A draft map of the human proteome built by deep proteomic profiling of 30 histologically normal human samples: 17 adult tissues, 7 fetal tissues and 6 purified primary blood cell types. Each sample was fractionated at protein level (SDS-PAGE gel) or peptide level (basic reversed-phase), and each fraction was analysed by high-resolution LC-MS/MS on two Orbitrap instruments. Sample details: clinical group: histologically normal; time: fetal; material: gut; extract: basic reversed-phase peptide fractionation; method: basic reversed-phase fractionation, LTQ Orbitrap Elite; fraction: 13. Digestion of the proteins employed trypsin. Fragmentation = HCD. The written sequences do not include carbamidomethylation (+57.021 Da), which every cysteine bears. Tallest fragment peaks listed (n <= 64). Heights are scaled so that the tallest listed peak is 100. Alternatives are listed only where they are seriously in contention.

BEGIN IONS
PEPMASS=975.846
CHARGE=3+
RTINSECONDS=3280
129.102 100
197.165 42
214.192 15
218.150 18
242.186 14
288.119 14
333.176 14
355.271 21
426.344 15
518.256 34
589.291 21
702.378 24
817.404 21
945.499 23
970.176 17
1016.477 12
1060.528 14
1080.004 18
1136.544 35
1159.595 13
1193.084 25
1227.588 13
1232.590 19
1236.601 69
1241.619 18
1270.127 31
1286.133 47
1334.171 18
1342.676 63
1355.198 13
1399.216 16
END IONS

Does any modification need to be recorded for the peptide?
None.

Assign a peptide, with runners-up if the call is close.
KILVSLLQANRNEGDDVDKDLAGQDAK, probability 99%

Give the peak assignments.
{"y1-H2O": 129.102, "a2": 214.192, "y2": 218.150, "b2": 242.186, "y3": 333.176, "b3": 355.271, "y5": 518.256, "y6": 589.291, "y7": 702.378, "y8": 817.404, "y9": 945.499, "prec-NH3+++": 970.176, "y10": 1060.528, "y20++": 1080.004, "y21++": 1136.544, "y11": 1159.595, "y22++": 1193.084, "y23-H2O++": 1227.588, "y23++": 1236.601, "y24++": 1286.133, "y25-NH3++": 1334.171, "y25++": 1342.676, "y26++": 1399.216}

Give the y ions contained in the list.
y2, y3, y5, y6, y7, y8, y9, y10, y11, y20, y21, y22, y23, y24, y25 and y26.

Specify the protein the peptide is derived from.
Annexin A13 (ANXA13, P27216), residues 150 to 176.

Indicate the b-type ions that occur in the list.
b2 and b3.